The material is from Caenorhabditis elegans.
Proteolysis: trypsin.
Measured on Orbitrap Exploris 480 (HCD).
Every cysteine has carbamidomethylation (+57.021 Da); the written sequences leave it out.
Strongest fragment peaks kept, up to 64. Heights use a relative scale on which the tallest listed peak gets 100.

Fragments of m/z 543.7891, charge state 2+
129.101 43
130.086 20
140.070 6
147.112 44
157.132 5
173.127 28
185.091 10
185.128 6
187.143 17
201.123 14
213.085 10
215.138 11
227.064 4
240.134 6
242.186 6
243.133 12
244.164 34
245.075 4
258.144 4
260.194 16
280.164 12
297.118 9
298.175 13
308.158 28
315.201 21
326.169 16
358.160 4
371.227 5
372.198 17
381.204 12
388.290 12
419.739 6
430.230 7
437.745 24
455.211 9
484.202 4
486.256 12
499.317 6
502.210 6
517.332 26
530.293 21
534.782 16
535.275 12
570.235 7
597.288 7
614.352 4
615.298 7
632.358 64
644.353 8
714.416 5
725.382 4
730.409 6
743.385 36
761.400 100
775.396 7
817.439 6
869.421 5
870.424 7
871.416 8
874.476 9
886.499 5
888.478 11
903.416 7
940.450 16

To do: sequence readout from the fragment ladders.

The uncharged mass of the precursor at m/z 543.7891 (2+) is 1085.564 Da.

The y series is read from the C-terminus and starts from water plus a proton (19.018):
y1 147.112: +128.094 = K
y2 260.194: +113.082 = L/I
y3 388.290: +128.096 = K
y4 517.332: +129.042 = E
y5 632.358: +115.026 = D
y6 761.400: +129.042 = E
y7 874.476: +113.076 = L/I
What is left from the last y ion to MH+: 212.09 = a gap consistent with D + P

Stepping through the b ions from the N-terminus, beginning from a proton (1.007):
b2 213.085: +212.078 = a gap consistent with D + P
b3 326.169: +113.084 = L/I
b4 455.211: +129.042 = E
b5 570.235: +115.024 = D
b? 940.450: +370.215 = unidentified residues
Delta mass, final b ion to full peptide (MH+ minus water): 128.11 = K

That gives <212.078>LEDEKLK; these steps do not settle the rest. L is written for L/I.

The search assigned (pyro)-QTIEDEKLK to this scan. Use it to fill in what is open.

The gap of 212.078 is (pyro)-QT, calculated 212.080.
The peptide's calculated mass is 1085.560 Da.

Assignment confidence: firm
Fragment ions:
m/z 129.101: y1-H2O
m/z 130.086: y1-NH3
m/z 147.112: y1
m/z 185.091: a2
m/z 187.143: internal TI-CO
m/z 213.085: b2
m/z 215.138: internal TI
m/z 227.064: internal ED-H2O
m/z 240.134: internal EK-H2O
m/z 242.186: y2-H2O
m/z 243.133: internal IE
m/z 245.075: internal ED
m/z 258.144: internal EK
m/z 260.194: y2
m/z 298.175: a3
m/z 308.158: b3-H2O
m/z 326.169: b3
m/z 358.160: internal IED
m/z 371.227: internal EKL
m/z 372.198: y6-H2O(2+)
m/z 381.204: y6(2+)
m/z 388.290: y3
m/z 437.745: y7(2+)
m/z 455.211: b4
m/z 486.256: internal DEKL
m/z 499.317: y4-H2O
m/z 502.210: internal EDEK
m/z 517.332: y4
m/z 534.782: precursor-H2O(2+)
m/z 535.275: precursor-NH3(2+)
m/z 570.235: b5
m/z 614.352: y5-H2O
m/z 632.358: y5
m/z 743.385: y6-H2O
m/z 761.400: y6
m/z 874.476: y7
m/z 940.450: b8